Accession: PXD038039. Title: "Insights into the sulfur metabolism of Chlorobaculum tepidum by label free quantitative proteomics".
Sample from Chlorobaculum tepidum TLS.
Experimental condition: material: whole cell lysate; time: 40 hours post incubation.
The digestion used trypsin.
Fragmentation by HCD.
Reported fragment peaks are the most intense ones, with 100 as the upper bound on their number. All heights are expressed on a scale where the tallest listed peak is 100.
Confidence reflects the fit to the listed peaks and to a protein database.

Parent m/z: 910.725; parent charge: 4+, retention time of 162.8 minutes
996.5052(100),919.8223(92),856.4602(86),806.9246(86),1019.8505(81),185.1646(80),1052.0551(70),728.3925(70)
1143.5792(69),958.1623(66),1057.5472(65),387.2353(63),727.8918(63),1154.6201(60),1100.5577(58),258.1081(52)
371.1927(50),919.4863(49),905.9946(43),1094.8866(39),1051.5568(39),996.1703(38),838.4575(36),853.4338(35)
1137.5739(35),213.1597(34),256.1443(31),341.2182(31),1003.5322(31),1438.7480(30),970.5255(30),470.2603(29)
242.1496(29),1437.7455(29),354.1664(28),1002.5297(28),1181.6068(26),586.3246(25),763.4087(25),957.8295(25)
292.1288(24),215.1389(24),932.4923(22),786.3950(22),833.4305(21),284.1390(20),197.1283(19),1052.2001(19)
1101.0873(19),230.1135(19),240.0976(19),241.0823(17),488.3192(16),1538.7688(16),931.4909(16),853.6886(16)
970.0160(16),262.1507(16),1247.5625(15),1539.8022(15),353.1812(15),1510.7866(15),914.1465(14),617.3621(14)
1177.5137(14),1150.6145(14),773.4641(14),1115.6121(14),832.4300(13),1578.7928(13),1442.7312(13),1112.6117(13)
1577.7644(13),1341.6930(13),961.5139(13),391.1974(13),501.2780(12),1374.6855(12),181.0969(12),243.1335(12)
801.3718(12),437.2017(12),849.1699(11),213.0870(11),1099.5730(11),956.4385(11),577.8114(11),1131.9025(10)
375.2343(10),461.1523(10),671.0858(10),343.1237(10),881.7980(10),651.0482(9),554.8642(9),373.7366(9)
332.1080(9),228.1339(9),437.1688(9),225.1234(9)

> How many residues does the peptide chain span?
Length: 32 residues.

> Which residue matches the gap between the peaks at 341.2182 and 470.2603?
That is a gap of 129.0421, so it matches glutamate (E) (residue mass 129.0426).

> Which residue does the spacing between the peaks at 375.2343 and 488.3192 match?
Subtraction gives 113.0849, which matches the residue mass of leucine or isoleucine (L/I) (113.0841).

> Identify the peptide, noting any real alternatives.
VLQELADDNEGRVVYQVVSAPWPVSDREIISR
Assignment confidence: secure, 99%

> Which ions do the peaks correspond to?
a2 (185.16), internal PV (197.13), b2 (213.16), internal EL-CO (215.14), internal EL-H2O (225.12), internal QV (228.13), internal QE-CO (230.11), internal QE-H2O (240.10), internal LQ (242.15), internal EL (243.13), internal PW-CO (256.14), internal QE (258.11), y2 (262.15), internal PW (284.14), internal YQ (292.13), b3 (341.22), internal LQE-H2O (353.18), internal LQE (371.19), y3 (375.23), y6++ (387.24), internal VYQ (391.20), b4 (470.26), y4 (488.32), y10-NH3++ (577.81), y10++ (586.32), y5 (617.36), y12++ (727.89), y12++ isotope (728.39), y13++ (763.41), y6 (773.46), y14++ (806.92), y22+++ (838.46), y15++ (856.46), y16++ (905.99), y24+++ (919.49), y24+++ isotope (919.82), y25+++ (957.83), y25+++ isotope (958.16), y17-NH3++ (961.51), y17++ (970.02), y17++ isotope (970.53), y26+++ (996.17), y26+++ isotope (996.51), y27+++ (1019.85), y18++ (1051.56), y18++ isotope (1052.06), y28+++ (1057.55), y29+++ (1100.56), y19++ (1101.09), y20++ (1150.61), y10-NH3 (1154.62), y12-NH3 (1437.75), y12-NH3 isotope (1438.75), a14 (1510.79), b14 (1538.77)

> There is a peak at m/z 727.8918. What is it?
m/z 727.8918 is due to y12++, that is, the last 12 residues (PWPVSDREIISR), charge 2+.

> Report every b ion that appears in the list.
b2, b3, b4 and b14.